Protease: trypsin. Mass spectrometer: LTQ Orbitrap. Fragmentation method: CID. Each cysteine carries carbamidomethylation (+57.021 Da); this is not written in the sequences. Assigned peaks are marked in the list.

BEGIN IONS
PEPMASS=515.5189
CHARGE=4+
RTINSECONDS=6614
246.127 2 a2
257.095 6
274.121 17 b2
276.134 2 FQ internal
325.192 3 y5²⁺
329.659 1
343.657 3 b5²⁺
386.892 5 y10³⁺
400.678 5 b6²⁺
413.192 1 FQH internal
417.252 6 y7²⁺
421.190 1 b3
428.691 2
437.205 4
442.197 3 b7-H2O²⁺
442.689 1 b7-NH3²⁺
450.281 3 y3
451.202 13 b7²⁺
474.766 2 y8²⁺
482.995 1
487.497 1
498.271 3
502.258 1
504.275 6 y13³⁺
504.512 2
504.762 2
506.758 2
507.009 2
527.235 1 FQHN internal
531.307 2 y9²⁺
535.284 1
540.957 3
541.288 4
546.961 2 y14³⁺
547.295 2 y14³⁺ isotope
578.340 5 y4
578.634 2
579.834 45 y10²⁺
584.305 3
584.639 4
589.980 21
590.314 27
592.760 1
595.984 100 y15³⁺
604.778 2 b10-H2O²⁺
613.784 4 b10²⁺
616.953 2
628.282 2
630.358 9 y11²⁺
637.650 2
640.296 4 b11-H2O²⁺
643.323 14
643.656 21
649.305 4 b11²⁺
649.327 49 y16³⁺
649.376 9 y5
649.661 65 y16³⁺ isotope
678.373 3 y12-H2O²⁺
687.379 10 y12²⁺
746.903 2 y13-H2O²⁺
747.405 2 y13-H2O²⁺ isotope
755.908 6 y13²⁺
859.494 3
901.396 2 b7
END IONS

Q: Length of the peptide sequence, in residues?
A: Number of residues: 17.

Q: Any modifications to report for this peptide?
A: No modifications to list.

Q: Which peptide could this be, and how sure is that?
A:
* LCFQHNTPLDAIAQFRK (confidence 0.99)